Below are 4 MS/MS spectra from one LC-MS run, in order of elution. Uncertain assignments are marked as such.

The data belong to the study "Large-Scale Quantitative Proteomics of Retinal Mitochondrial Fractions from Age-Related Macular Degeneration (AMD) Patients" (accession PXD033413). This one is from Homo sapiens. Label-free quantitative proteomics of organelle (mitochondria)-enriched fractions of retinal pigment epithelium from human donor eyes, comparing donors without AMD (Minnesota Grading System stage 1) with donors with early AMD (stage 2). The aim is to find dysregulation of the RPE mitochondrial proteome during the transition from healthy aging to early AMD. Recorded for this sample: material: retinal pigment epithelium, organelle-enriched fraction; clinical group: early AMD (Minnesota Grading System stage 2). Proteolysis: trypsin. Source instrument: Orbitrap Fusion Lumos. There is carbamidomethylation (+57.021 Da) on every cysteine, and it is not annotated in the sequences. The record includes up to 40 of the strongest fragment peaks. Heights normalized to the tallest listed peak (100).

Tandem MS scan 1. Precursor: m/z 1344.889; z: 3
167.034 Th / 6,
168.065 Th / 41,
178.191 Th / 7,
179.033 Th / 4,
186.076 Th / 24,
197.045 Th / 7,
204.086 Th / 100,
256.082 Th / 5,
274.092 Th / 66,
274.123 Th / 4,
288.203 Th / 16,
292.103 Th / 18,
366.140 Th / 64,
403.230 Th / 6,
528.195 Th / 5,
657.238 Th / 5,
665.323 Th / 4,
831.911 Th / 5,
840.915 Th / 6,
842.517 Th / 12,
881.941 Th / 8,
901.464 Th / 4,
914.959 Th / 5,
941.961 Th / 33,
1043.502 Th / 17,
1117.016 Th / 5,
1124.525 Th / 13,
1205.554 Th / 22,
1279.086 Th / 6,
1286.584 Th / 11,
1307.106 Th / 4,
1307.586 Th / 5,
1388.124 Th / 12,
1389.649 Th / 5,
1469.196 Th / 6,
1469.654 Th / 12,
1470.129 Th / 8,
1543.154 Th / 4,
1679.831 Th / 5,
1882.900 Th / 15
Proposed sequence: LANNTHQHVFDDLR plus an N-glycan near 2353 Da; its composition is open
ID confidence: highly likely
Assigned peaks: 204.086: HexNAc oxonium, 366.140: HexHexNAc oxonium, 168.065: HexNAc-2H2O oxonium, 941.961: Y1++, 186.076: HexNAc-H2O oxonium, 1205.554: Y4++, 1043.502: Y2++, 288.203: y2, 1882.900: Y1, 1124.525: Y3++, 1286.584: Y5++, 403.230: y3, 1679.831: Y0, 528.195: Hex2HexNAc oxonium, 665.323: y5, 901.464: y7

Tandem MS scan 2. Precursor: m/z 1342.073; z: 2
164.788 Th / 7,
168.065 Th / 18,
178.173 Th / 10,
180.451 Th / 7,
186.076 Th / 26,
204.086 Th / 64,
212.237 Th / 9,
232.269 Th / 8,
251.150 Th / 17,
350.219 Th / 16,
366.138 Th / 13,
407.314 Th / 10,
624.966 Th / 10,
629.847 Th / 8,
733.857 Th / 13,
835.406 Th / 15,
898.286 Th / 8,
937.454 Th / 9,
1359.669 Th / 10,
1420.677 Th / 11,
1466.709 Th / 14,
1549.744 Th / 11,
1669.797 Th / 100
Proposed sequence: unidentified

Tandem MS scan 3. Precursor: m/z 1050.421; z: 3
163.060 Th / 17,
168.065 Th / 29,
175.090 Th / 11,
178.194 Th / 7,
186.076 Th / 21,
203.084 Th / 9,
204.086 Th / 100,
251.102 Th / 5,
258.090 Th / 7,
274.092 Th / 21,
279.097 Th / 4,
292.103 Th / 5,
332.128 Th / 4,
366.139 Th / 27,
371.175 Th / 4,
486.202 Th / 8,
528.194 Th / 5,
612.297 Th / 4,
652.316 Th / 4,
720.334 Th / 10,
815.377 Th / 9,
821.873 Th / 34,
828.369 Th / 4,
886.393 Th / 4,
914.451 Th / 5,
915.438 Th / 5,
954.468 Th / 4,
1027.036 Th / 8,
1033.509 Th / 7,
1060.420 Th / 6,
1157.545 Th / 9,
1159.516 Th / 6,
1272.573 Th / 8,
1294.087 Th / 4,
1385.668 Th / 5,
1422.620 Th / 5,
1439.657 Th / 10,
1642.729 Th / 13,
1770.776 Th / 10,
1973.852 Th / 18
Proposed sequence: AMEPCLDGWVYNSTK, glycosylated (about 1378 Da of glycan, composition uncertain)
ID confidence: highly likely
Assigned peaks: 204.086: HexNAc oxonium, 168.065: HexNAc-2H2O oxonium, 366.139: HexHexNAc oxonium, 186.076: HexNAc-H2O oxonium, 1973.852: Y1, 175.090: a2, 720.334: y12++, 1770.776: Y0, 1439.657: y12, 203.084: b2, 486.202: internal-PCLD, 258.090: internal-PC, 1060.420: b9, 1422.620: y12-NH3, 528.194: Hex2HexNAc oxonium, 612.297: y5, 332.128: b3, 371.175: internal-PCL, 954.468: y8

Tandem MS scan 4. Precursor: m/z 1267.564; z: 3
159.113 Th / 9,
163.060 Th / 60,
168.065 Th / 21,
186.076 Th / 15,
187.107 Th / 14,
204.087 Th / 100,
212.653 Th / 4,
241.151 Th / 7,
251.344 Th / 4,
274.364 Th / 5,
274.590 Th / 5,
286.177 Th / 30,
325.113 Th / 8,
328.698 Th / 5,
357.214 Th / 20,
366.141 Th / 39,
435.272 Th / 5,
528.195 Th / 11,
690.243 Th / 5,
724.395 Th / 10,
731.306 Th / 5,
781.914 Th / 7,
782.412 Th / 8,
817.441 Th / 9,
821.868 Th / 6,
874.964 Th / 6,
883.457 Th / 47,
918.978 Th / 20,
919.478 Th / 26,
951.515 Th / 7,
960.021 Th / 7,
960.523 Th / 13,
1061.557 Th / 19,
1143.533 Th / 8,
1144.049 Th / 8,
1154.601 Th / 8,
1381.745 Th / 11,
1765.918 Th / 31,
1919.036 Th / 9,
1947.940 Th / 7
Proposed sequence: SVVAPATDGGLNLTSTFLR carrying about 1882 Da of N-glycan of unsettled composition
ID confidence: highly likely
Assigned peaks: 204.087: HexNAc oxonium, 366.141: HexHexNAc oxonium, 286.177: b3, 168.065: HexNAc-2H2O oxonium, 357.214: b4, 1061.557: Y1++, 186.076: HexNAc-H2O oxonium, 187.107: b2, 960.523: Y0++ M+1, 528.195: Hex2HexNAc oxonium, 724.395: y6, 159.113: a2, 1919.036: Y0, 817.441: y16++, 782.412: y15++ M+1, 960.021: Y0++, 781.914: y15++, 951.515: y8, 435.272: y3